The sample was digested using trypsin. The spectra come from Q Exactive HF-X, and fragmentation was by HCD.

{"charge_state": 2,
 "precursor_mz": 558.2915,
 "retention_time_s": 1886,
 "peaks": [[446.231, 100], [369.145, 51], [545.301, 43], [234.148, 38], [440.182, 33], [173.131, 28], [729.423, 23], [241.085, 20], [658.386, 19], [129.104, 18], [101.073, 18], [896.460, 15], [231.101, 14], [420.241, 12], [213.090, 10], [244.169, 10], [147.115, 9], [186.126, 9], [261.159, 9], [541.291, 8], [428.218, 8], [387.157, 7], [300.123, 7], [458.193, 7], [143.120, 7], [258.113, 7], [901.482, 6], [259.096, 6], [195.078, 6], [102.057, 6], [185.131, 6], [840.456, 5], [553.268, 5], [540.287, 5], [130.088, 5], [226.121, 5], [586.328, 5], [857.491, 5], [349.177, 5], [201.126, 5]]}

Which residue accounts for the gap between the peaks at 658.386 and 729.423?
The match is alanine (A): gap 71.037, residue mass 71.037.

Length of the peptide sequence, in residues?
The peptide has 10 residues.

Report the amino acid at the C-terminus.
The residue is lysine (K).

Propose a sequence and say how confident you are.
EEQAIVPDSK
How sure: 0.99
Alternatives: none

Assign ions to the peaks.
101.073 Imm-Q, 102.057 a1, 129.104 y1-H2O, 130.088 y1-NH3, 147.115 y1, 185.131 int AI, 213.090 int PD, 231.101 a2, 234.148 y2, 241.085 b2-H2O, 258.113 int EQ, 259.096 b2, 300.123 int PDS, 349.177 y3, 369.145 b3-H2O, 387.157 b3, 420.241 y8-H2O++, 428.218 y4-H2O, 440.182 b4-H2O, 446.231 y4, 458.193 b4, 545.301 y5, 553.268 b5-H2O, 658.386 y6, 729.423 y7, 840.456 y8-NH3, 857.491 y8

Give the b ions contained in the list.
b2, b3 and b4.

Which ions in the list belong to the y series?
y1, y2, y3, y4, y5, y6, y7 and y8.